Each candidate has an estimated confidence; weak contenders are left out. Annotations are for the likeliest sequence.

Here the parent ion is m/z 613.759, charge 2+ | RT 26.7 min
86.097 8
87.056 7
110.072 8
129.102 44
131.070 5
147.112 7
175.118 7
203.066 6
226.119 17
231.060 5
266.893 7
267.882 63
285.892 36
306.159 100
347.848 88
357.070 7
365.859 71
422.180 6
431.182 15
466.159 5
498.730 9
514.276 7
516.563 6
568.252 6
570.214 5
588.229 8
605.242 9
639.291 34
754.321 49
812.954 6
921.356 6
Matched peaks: 87.056 [imm(N)]; 175.118 [y1]; 203.066 [a2]; 231.060 [b2]; 306.159 [y2]; 498.730 [y8^2]; 568.252 [y4]; 570.214 [b5-H2O]; 588.229 [b5]; 605.242 [p-NH3^2]; 639.291 [y5]; 754.321 [y6]; 921.356 [b8]
Candidate: DDNKDAFDMR
How sure: 99%
Monoisotopic mass: 1225.5034 Da | Bonds covered: 6 of 9 | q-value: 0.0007 | Protein's organism: Saccharomyces cerevisiae | Cleavage: one end was not made by the enzyme | Residues whose order the peaks leave open: N3-K4, F7-D8

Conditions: organism=Saccharomyces cerevisiae. Sample details: strain: BY4741; material: cells; genotype: NAT3-protein A tagged; treatment: bait Nat3p (NatB); extract: IgG affinity purification of translating ribosomes (sel-TRAP). For digestion, trypsin was used. How were the spectra acquired? On Q Exactive, using HCD.